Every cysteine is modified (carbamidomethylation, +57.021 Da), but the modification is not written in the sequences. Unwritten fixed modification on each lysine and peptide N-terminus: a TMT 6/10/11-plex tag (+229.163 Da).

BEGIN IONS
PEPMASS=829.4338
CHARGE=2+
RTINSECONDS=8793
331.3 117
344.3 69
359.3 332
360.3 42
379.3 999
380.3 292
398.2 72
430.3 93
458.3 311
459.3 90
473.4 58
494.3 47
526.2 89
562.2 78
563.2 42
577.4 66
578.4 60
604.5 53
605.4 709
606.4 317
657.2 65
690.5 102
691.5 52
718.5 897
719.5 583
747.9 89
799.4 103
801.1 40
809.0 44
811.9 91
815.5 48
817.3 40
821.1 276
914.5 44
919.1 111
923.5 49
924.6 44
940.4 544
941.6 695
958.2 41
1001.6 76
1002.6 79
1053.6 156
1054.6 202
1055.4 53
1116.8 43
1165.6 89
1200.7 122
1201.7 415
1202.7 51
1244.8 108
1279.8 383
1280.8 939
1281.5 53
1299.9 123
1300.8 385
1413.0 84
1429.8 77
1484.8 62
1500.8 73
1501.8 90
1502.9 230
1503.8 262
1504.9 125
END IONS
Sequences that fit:
* EVFLPWYN(deam)GFR, high, 99%
Modified residues: deamidation on N8
Theoretical neutral mass: 1656.8503 Da
Precursor mass error: +1.6 ppm
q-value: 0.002
Organism: Paratrimastix pyriformis
Peaks accounted for: 379.3 y3; 494.3 y4; 657.2 y5; 940.4 y7; 1053.6 y8; 1200.7 y9; 1299.9 y10; 359.3 b1; 458.3 b2; 605.4 b3; 718.5 b4; 815.5 b5; 1001.6 b6; 1279.8 b8; 923.5 y7-NH3; 331.3 a1; 430.3 a2; 577.4 a3; 690.5 a4; 360.3 b1 isotope; 380.3 y3 isotope; 459.3 b2 isotope; 606.4 b3 isotope

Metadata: Species: Paratrimastix pyriformis. Sample details: material: cells; tmt channels: differential centrifugation subcellular fractions (LOPIT). Peptides were generated by digestion with trypsin. The instrument was Orbitrap Fusion, and the fragmentation method was CID. Low-resolution MS/MS; allow 0.5 m/z on fragment masses.